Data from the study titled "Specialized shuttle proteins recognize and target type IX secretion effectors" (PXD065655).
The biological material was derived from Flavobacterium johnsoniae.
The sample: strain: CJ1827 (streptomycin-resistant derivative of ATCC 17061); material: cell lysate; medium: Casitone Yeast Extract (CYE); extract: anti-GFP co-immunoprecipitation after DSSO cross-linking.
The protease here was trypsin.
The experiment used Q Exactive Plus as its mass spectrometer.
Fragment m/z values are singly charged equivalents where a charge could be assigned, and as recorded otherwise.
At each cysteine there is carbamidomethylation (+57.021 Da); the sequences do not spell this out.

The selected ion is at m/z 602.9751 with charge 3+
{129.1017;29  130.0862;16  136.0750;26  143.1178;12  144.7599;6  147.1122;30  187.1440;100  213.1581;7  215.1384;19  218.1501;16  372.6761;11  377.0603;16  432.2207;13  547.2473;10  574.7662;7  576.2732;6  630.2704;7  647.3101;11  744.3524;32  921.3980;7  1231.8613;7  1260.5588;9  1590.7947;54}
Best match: VLDKTYTIEPAQDGEK (0.90)
Modified residues: none
Formula: C79H127N19O29
Bonds covered: 5 of 15
Residues whose order the peaks leave open: V1-L2, D3-E9, Q12-E15
Assigned peaks:
y1	147.1122
y5	576.2732
y6	647.3101
y7	744.3524
y7++	372.6761
b2	213.1581
y1-H2O	129.1017
y1-NH3	130.0862
y6-NH3	630.2704
imm Y	136.0750